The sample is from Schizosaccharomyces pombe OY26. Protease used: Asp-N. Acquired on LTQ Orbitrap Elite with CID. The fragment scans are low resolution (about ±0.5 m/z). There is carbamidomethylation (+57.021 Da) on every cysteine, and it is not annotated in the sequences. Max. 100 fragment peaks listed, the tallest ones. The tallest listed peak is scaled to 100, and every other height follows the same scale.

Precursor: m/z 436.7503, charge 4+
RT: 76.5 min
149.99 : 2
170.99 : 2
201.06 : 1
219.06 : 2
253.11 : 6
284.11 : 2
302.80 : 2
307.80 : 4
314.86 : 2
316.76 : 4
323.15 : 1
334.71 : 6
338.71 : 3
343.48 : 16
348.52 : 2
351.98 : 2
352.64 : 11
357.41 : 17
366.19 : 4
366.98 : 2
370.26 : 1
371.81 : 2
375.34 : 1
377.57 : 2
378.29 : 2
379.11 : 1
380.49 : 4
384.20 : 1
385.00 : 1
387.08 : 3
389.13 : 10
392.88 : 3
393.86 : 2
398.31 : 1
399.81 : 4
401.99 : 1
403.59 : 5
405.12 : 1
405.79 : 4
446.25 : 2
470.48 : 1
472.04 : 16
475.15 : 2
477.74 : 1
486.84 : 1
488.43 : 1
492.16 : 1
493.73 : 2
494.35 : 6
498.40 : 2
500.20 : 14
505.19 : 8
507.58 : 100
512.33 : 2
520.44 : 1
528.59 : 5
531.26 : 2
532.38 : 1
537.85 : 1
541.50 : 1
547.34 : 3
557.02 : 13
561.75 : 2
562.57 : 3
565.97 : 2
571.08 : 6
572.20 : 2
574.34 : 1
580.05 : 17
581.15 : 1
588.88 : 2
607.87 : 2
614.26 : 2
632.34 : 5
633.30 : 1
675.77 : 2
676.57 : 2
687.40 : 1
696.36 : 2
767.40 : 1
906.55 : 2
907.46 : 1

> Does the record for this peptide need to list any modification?
No reportable modification.

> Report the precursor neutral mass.
Using (m/z − 1.00728) × 4, the mass is 1742.972 Da.

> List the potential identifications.
DMRQTVAVGVIKAVEK
Posterior probability: 99%

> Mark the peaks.
446.25 = y4, 472.04 = y9++, 507.58 = y10++, 557.02 = y11++, 500.20 = y14+++, 632.34 = b5, 614.26 = b5-H2O, 357.41 = b6-H2O++ or y3-H2O, 633.30 = b5 isotope

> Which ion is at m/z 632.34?
At m/z 632.34 the ion is b5, which denotes the first 5 residues (DMRQT), charge 1+.